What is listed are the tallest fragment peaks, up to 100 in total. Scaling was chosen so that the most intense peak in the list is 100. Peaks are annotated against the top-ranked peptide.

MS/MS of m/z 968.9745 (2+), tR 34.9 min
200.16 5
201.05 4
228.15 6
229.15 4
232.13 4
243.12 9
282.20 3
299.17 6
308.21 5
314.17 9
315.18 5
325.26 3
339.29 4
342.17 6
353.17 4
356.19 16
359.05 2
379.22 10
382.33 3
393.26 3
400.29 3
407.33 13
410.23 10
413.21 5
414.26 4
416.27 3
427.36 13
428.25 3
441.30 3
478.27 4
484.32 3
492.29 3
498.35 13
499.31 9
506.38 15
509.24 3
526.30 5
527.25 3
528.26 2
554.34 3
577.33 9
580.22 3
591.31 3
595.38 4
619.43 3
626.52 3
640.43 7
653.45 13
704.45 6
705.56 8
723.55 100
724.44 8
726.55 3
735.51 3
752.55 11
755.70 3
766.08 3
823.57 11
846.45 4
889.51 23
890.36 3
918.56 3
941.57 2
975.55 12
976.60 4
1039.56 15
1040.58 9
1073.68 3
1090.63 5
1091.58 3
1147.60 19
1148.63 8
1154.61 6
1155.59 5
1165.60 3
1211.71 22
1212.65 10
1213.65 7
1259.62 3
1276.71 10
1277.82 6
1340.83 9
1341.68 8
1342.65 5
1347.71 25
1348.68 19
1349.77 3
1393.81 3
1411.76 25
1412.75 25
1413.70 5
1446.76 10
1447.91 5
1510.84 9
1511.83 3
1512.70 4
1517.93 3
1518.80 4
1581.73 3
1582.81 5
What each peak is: 232.13 is y2, 379.22 is y3, 478.27 is y4, 591.31 is y5, 704.45 is y6, 1039.56 is y9, 1154.61 is y10, 1211.71 is y11, 1340.83 is y12, 1411.76 is y13, 1510.84 is y14, 1581.73 is y15, 228.15 is b2, 356.19 is b3, 427.36 is b4, 526.30 is b5, 726.55 is b7, 1393.81 is y13-H2O, 339.29 is b3-NH3, 410.23 is b4-NH3, 509.24 is b5-NH3, 200.16 is a2, 498.35 is a5, 1090.63 is a11, 428.25 is b4 isotope, 1040.58 is y9 isotope, 1155.59 is y10 isotope, 1212.65 is y11 isotope, 1341.68 is y12 isotope, 1412.75 is y13 isotope, 1511.83 is y14 isotope
Proposed sequence: LNQAVAEGN[+0.9840]GYDLLVM[+15.9949]GR
Certainty: fairly high
Elemental formula: C82H133N23O29S
Calculated monoisotopic mass: 1935.9360 Da
Error: -0.8 ppm
Share of listed intensity explained: 33%
Bond coverage: 13 of 17
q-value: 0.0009

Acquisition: Recorded for this sample: organism: enrichment culture (Acetobacterium wieringae and Comamonas sp.); material: cells; medium: H2/bicarbonate minimal medium; treatment: no isoprene; time: 10 days. The digesting enzyme was trypsin. Fragmentation by HCD; spectra measured on Orbitrap Fusion Lumos. Expect fragment mass errors of up to 0.5 m/z.